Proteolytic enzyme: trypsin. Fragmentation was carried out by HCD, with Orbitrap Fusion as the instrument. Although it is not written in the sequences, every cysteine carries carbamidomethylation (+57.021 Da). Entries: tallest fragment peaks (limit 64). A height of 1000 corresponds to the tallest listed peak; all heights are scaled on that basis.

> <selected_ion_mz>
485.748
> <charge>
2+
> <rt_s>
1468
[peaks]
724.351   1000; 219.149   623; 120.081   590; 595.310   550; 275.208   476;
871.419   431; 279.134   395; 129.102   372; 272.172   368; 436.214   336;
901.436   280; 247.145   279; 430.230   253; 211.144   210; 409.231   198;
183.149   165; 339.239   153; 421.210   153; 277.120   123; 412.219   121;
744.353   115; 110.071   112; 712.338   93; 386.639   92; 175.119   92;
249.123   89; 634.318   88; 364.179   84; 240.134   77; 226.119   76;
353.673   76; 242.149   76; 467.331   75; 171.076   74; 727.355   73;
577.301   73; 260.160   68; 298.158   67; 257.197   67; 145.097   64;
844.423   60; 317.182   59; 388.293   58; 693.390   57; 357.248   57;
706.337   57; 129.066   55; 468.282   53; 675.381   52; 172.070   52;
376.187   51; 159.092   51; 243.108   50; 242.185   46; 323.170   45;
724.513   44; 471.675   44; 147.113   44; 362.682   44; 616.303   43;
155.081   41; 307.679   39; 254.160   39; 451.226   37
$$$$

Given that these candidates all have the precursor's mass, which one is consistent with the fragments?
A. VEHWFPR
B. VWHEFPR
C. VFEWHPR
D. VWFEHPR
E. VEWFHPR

Answer: C (VFEWHPR).

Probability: 99%
Annotated peaks: y1 = 175.119, y2 = 272.172, y3 = 409.231, y4 = 595.310, y4^2 = 298.158, y5 = 724.351, y5^2 = 362.682, y6 = 871.419, y6^2 = 436.214, b2 = 247.145, b3 = 376.187, y2-H2O = 254.160, y4-H2O = 577.301, y5-H2O = 706.337, y5-H2O^2 = 353.673, a2 = 219.149, FE-CO internal = 249.123, FE internal = 277.120, imm. H = 110.071, imm. F = 120.081, imm. W = 159.092